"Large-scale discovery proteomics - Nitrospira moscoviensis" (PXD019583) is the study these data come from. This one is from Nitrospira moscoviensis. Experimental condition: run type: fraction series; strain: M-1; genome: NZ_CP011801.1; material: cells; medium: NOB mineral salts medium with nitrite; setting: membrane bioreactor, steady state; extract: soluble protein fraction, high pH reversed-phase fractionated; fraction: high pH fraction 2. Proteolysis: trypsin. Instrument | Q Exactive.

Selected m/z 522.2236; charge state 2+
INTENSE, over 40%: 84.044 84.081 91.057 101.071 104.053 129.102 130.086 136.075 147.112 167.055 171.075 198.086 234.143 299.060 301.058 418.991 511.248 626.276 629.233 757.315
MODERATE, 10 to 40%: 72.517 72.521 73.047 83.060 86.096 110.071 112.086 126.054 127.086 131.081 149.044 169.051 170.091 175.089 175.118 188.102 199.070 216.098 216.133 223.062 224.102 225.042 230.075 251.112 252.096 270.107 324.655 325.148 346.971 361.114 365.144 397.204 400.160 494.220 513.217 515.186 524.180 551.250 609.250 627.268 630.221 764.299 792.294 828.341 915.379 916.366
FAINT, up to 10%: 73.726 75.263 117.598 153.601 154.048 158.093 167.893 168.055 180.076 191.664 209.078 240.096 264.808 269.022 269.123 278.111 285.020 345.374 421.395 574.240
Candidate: QSAMDNYSK
Confidence: 0.99
Molecular formula: C42H66N12O17S; Theoretical neutral mass: 1042.4390 Da; Backbone bonds with an ion: 8 of 8; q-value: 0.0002; From protein: Uncharacterized protein (NITMOv2_4861, A0A0K2GK44); Neutral mass: 1042.433 Da
Peak labels: 147.112 = y1, 234.143 = y2, 397.204 = y3, 511.248 = y4, 626.276 = y5, 757.315 = y6, 828.341 = y7, 915.379 = y8, 216.098 = b2, 129.102 = y1-H2O, 130.086 = y1-NH3, 216.133 = y2-H2O, 494.220 = y4-NH3, 609.250 = y5-NH3, 198.086 = b2-H2O, 199.070 = b2-NH3, 269.123 = b3-H2O, 270.107 = b3-NH3, 400.160 = b4-H2O, 515.186 = b5-H2O, 629.233 = b6-H2O, 630.221 = b6-NH3, 792.294 = b7-H2O, 101.071 = a1, 188.102 = a2, 513.217 = precursor-H2O²⁺, 230.075 = internal-DN, 278.111 = internal-NY, 361.114 = internal-MDN, 365.144 = internal-NYS, 524.180 = internal-MDNY, 84.044 = imm Q-NH3, 84.081 = imm K-NH3, 104.053 = imm M, 136.075 = imm Y